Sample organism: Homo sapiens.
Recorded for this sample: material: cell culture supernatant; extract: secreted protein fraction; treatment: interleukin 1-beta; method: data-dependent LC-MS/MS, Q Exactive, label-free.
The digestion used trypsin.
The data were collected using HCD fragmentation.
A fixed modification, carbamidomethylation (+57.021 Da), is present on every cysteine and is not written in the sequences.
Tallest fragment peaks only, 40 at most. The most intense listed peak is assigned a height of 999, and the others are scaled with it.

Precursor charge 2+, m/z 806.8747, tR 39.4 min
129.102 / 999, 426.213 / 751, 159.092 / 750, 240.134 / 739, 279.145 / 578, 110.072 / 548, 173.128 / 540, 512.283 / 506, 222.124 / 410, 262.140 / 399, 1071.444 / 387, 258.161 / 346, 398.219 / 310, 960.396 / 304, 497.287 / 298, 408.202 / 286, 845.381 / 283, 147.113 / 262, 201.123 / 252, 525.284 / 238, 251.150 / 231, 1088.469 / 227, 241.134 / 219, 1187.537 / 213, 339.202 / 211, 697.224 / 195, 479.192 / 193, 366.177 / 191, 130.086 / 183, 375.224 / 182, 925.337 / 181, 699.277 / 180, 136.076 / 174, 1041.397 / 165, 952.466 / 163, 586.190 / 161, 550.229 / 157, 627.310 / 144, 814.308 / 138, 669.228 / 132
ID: [-17.0265]-QKWVQDSMDHLDK (0.99)
Modified residues: cyclisation to pyroglutamate on the N-terminus | Chemical formula: C70H105N19O23S | Calculated monoisotopic mass: 1611.7351 Da | Error: -0.2 ppm | Source protein: C-C motif chemokine 2 (CCL2, P13500) | Protein positions: 80-92 | Organism: Homo sapiens
Ion assignments:
m/z 129.10: y1-18
m/z 426.21: b3
m/z 159.09: W immonium
m/z 240.13: b2
m/z 110.07: H immonium
m/z 512.28: y4
m/z 222.12: b2-18
m/z 262.14: y2
m/z 1071.44: y9-17
m/z 398.22: a3
m/z 497.29: a4
m/z 408.20: b3-18
m/z 845.38: y7
m/z 147.11: y1
m/z 525.28: b4
m/z 251.15: int HL
m/z 1088.47: y9
m/z 1187.54: y10
m/z 366.18: int DHL
m/z 130.09: y1-17
m/z 375.22: y3
m/z 627.31: y5